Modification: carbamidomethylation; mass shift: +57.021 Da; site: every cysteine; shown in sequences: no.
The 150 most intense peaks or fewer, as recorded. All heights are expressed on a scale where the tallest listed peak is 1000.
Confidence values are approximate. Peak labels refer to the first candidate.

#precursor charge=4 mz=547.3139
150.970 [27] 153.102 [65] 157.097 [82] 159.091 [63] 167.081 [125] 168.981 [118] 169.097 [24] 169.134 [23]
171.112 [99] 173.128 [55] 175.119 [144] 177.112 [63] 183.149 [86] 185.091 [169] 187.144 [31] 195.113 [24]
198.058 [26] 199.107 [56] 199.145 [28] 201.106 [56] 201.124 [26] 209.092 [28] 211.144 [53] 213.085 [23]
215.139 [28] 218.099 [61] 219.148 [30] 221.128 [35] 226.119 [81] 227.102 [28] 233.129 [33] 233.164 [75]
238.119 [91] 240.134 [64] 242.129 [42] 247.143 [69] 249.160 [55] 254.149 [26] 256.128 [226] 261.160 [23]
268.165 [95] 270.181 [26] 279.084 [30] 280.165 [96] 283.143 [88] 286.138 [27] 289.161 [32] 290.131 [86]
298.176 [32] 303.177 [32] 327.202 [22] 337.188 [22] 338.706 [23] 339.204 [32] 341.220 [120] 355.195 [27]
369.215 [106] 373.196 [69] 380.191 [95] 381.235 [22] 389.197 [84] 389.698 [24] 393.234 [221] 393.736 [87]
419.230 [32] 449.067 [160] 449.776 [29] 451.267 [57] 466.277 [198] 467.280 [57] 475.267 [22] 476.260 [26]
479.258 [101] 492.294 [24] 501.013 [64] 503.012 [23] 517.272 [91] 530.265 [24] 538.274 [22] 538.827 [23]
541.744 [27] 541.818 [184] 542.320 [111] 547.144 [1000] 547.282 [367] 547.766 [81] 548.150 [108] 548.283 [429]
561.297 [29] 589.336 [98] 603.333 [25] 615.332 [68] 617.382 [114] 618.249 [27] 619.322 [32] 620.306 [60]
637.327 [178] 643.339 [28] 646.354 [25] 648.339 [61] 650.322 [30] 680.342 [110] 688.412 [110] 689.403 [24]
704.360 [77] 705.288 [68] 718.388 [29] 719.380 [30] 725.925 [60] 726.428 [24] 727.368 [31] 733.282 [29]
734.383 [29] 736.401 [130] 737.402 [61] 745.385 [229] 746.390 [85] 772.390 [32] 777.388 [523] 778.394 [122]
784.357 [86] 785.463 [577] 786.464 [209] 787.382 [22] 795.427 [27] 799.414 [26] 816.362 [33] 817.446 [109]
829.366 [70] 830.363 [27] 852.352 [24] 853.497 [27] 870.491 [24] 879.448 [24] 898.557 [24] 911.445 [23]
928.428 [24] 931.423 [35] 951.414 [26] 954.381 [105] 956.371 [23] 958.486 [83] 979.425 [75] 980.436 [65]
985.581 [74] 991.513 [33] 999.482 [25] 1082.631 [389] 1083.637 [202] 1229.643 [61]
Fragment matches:
169.10 → b3-H2O++
175.12 → y1
226.12 → int PAG
238.12 → int PSA-H2O
240.13 → b2-H2O
256.13 → int PSA
280.17 → int LPS-H2O
298.18 → int LPS
327.20 → a3
337.19 → b3-H2O
339.20 → int LPAG
355.20 → b3
369.22 → int PSAL
380.19 → int PPAN
393.23 → y8++
393.74 → y8++ isotope
449.78 → y9++
479.26 → int PPANV
541.82 → y11++
542.32 → y11++ isotope
617.38 → y6
619.32 → b6-H2O
620.31 → b6-NH3
637.33 → b6
688.41 → y7
718.39 → b7-H2O
719.38 → b7-NH3
725.93 → y15++
726.43 → y15++ isotope
736.40 → b7
737.40 → b7 isotope
785.46 → y8
786.46 → y8 isotope
898.56 → y9
985.58 → y10
991.51 → b10
1082.63 → y11
1083.64 → y11 isotope
Match: EKPPANVPSALPSLPAGSGLKR (confidence 0.99)
Modified residues: none; Chemical formula: C97H164N28O29; Calculated monoisotopic mass: 2185.2219 Da; Explained intensity: 33%; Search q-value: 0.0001; Order taken from the database: E1-P3, P4-N6, P8-A10, G17-K21

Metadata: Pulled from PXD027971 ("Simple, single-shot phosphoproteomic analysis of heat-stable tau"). Species in the dataset: Macaca mulatta and Rattus norvegicus. Sample conditions: material: dorsolateral prefrontal cortex; time: 15.5 years of age; age group: young; extract: heat-stable fraction, total lysate (unenriched). enzyme=trypsin. Spectrometer: Q Exactive.